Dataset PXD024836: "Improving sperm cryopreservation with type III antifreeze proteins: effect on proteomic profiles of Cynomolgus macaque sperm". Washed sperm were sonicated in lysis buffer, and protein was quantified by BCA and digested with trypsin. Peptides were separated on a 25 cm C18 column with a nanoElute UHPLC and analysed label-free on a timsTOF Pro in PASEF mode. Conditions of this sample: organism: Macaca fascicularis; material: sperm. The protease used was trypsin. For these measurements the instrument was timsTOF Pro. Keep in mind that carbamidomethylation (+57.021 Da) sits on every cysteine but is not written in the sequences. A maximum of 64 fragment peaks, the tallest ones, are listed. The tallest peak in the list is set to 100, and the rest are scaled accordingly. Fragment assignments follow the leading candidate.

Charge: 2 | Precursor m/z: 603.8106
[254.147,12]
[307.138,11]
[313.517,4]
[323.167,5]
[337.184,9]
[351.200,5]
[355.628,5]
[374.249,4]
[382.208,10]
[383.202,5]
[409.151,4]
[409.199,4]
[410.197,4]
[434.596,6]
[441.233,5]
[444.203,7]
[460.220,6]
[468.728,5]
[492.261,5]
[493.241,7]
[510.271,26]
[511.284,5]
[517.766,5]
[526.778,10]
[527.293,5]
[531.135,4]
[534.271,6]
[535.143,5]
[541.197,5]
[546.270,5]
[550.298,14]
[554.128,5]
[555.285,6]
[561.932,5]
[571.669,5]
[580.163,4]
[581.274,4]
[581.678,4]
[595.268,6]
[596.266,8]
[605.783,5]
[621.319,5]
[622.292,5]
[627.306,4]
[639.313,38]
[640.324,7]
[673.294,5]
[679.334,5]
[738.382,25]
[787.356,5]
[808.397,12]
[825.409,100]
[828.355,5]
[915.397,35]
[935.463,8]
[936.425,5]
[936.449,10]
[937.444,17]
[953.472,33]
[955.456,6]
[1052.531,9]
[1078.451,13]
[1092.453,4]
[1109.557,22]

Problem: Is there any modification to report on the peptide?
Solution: Negative.

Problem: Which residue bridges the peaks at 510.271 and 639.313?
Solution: The gap comes to 129.042. The residue that fits is glutamate (E), residue mass 129.043.

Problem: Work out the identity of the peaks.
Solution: y4 at 510.271; y5 at 639.313; y6 at 738.382; y7 at 825.409; y8 at 953.472; y9 at 1052.531; y9^2+ at 526.778; y10 at 1109.557; y10^2+ at 555.285; b3 at 254.147; b4 at 382.208; y4-H2O at 492.261; y4-NH3 at 493.241; y5-NH3 at 622.292; y7-NH3 at 808.397; y8-H2O at 935.463; y8-NH3 at 936.449; y8-NH3^2+ at 468.728; y9-H2O^2+ at 517.766; y10-H2O^2+ at 546.270; b6-H2O at 550.298; b7-H2O at 679.334; internal QSVE at 444.203

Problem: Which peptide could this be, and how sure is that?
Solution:
1. PGVQSVEPTHR (prob. 99%)

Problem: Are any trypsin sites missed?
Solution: Zero.